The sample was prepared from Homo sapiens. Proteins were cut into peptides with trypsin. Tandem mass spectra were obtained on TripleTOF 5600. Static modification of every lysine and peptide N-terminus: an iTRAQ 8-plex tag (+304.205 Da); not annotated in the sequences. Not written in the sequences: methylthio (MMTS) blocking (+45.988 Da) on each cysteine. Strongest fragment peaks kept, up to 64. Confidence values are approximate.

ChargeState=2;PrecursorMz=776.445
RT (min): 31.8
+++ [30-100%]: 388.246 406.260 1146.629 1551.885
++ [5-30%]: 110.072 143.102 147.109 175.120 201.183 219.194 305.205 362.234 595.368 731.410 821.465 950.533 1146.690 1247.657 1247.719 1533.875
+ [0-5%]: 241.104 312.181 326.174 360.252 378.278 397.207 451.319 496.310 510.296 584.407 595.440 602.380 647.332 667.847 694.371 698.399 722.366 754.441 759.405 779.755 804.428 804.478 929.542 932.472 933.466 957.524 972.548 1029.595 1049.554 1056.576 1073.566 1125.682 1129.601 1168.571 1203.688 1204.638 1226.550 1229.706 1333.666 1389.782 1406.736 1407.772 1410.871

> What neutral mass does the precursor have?
Result 1550.875 Da; calc: (m/z − 1.00728) × 2.

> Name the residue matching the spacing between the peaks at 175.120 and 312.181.
Gap: 137.061 | Match: histidine (H) | Residue mass: 137.059

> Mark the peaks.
{"175.12": "y1 +R", "312.18": "y2 +H", "595.37": "y5 +VAI", "821.47": "y7 +PE", "1049.55": "y9 +VE", "1146.63": "y10 +P", "406.26": "b1 +T", "602.38": "b3 +PV", "731.41": "b4 +E", "957.52": "b6 +PE", "1056.58": "b7 +V", "804.43": "y7-NH3", "933.47": "y8-NH3", "1129.60": "y10-NH3", "1551.89": "parent", "326.17": "int(PVE)", "397.21": "int(PEVA)", "510.30": "int(PEVAI)", "110.07": "Imm-H"}

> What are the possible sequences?
TPVEPEVAIHR - 99%

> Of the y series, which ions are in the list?
y1, y2, y5, y7, y9 and y10.

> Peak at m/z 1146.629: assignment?
Peak at m/z 1146.629, assigned y10: the last 10 residues (PVEPEVAIHR), charge 1+.

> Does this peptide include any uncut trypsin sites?
No site was missed.